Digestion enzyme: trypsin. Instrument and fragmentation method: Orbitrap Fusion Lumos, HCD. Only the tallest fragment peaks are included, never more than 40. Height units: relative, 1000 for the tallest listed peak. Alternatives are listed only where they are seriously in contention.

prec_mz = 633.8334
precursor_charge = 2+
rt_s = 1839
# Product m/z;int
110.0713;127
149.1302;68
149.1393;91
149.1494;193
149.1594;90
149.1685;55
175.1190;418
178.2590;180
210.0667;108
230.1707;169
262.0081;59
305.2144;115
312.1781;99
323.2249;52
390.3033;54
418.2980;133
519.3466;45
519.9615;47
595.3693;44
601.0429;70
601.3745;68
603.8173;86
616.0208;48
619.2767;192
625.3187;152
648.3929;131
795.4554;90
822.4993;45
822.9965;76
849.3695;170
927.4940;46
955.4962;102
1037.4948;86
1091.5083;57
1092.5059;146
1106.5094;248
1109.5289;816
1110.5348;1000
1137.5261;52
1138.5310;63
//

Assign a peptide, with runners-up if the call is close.
[TMTpro]-ITEFC[Carbamidomethyl]HR
Posterior probability: 99%

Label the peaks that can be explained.
- immonium H, 110.07
- y(1), 175.12
- cleaved tag, 305.21
- y(2), 312.18
- a(1), 390.30
- b(1), 418.30
- b(2), 519.35
- y(4), 619.28
- parent-NH3++, 625.32
- b(3), 648.39
- b(4), 795.46
- y(6), 849.37
- a(5), 927.49
- b(5), 955.50

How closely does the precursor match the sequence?
Theoretical m/z = 633.8328, thus error = +0.9 ppm.

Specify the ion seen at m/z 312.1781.
That peak, m/z 312.1781, is y(2): the last 2 residues (HR), charge 1+.

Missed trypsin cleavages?
Missed cleavages: none.